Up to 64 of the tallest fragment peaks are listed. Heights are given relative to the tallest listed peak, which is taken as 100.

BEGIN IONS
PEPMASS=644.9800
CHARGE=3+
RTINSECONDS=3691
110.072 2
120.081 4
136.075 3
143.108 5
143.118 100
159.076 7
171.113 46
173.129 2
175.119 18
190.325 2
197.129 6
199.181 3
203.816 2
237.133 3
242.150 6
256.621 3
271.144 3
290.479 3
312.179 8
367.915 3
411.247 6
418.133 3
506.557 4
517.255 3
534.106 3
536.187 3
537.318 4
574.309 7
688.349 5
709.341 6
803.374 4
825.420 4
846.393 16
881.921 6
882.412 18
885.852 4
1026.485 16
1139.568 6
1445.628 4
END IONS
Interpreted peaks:
| m/z | ion |
|---|---|
| 175.119 | y1 |
| 312.179 | y2 |
| 411.247 | y3 |
| 574.309 | y4 |
| 688.349 | y5 |
| 825.420 | y6 |
| 1026.485 | y8 |
| 1139.568 | y9 |
| 846.393 | y14^2 |
| 881.921 | y15^2 |
| 171.113 | b2 |
| 242.150 | b3 |
| 143.118 | a2 |
| 159.076 | internal AS |
| 237.133 | internal VH |
| 110.072 | H immonium |
| 136.075 | Y immonium |
Candidate peptides:
- GIASGMNYLSNHNYVHR (near certain, 99%)
Elemental formula: C83H125N27O25S; Calculated mass: 1931.9061 Da; Intensity explained: 74%; Protein: Ephrin type-A receptor 1 (EPHA1, P21709); Observed mass: 1931.918 Da; Order not shown by the fragments: G1-I2, S4-Y8, S10-N11

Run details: The sample derives from Homo sapiens. Precursors were fragmented using HCD.